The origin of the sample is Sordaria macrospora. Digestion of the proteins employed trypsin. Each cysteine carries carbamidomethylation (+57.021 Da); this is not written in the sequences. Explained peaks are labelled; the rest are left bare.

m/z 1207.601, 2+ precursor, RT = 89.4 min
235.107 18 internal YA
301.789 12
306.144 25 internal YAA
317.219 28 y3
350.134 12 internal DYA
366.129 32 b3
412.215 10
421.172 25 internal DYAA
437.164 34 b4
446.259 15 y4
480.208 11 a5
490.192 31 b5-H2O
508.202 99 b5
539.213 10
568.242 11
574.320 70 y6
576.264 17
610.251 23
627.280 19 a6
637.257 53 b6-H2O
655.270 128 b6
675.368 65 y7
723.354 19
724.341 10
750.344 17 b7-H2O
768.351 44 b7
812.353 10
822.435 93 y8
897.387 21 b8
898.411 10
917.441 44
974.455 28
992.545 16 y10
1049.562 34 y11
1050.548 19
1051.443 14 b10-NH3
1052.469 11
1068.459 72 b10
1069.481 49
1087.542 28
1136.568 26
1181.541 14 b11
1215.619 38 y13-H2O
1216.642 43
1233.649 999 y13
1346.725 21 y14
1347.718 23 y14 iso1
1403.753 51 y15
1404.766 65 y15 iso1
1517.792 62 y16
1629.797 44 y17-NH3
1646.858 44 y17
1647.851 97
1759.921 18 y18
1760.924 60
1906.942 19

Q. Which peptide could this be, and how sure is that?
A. SDYAAFIENGIPSGGIFTGAEGIK
Match confidence: 99%

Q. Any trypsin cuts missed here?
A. None were missed.

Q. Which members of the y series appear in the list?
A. y3, y4, y6, y7, y8, y10, y11, y13, y14, y15, y16, y17 and y18.

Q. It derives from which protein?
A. Peptide hydrolase (SMACR_01180, A0A8S8ZSW9), residues 386 to 409.